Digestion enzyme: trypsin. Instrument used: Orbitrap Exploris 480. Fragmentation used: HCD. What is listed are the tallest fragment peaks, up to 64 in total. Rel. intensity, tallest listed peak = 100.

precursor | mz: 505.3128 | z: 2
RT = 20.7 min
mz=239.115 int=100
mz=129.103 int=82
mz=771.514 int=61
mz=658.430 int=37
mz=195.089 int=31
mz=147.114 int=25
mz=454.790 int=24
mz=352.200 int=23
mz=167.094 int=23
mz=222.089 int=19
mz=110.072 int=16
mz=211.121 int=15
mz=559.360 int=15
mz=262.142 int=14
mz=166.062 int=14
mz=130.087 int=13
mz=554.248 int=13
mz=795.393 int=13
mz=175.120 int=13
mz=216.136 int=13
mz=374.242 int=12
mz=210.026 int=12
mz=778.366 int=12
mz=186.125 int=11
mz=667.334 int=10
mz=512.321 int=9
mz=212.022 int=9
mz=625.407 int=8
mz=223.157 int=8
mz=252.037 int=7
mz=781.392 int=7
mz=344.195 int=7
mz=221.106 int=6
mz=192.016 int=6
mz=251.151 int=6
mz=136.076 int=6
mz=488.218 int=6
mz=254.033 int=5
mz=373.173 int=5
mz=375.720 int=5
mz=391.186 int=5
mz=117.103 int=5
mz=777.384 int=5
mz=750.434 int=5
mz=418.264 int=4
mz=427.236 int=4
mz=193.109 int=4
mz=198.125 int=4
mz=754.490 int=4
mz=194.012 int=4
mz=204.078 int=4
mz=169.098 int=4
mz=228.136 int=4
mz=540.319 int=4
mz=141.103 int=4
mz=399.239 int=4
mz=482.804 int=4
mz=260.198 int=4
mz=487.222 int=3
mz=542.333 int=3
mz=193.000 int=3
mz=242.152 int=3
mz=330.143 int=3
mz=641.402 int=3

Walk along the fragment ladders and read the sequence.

Converting the precursor at m/z 505.3128 (2+) to neutral mass gives 1008.611 Da.

Series: y; read from: C-terminus; start: water plus a proton (19.018):
y1 147.114: +128.096 = K
y2 260.198: +113.084 = L/I
y3 374.242: +114.044 = N
y4 559.360: +185.118 = K(+57.02)
y5 658.430: +99.070 = V
y6 771.514: +113.084 = L/I
Between the last y ion and the whole peptide (MH+): 238.10 = possibly H + T

We read the b series from the N-terminus, starting from a proton (1.007):
b2 239.115: +238.108 = possibly H + T
b3 352.200: +113.085 = L/I
b(n) 750.434: +398.234 = a gap that this step does not resolve
Spacing between the final b ion and MH+ minus water: 241.17 = possibly K + L/I

These singly charged ions give only part of the sequence: <gap 238.108>LVK(cam)NLK. L = Leu or Ile.

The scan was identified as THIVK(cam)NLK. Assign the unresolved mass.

238.108 = TH (calculated 238.107)
Peptide mass: 1008.608 Da (calculated).

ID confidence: 90%
Fragment ions:
110.072 → immonium H
129.103 → y1-H2O
130.087 → y1-NH3
147.114 → y1
211.121 → a2
221.106 → b2-H2O
223.157 → int. HI-CO
228.136 → int. NL
239.115 → b2
251.151 → int. HI
260.198 → y2
352.200 → b3
374.242 → y3
375.720 → b6++
399.239 → int. VK(cam)N
454.790 → y7++
512.321 → int. IVK(cam)N
542.333 → y4-NH3
559.360 → y4
641.402 → y5-NH3
658.430 → y5
750.434 → b6
754.490 → y6-NH3
771.514 → y6